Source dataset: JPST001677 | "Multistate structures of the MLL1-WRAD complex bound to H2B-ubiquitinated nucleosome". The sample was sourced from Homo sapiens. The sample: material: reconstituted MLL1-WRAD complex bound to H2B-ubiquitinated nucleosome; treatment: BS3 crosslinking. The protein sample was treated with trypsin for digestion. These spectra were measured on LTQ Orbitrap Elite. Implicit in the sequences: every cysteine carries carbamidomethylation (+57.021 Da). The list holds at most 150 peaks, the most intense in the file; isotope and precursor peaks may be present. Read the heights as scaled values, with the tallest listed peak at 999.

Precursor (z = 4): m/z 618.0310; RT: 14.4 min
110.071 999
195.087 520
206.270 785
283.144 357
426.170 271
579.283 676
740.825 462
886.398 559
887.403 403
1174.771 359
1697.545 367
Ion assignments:
| m/z | ion |
|---|---|
| 579.283 | y5 |
| 886.398 | y18^2+ |
| 195.087 | b2 |
| 426.170 | b5 |
| 110.071 | Imm-H |
Shortlist: {"HGSGSGQSPGHGQRGSGSGQSPSYGR": "low"}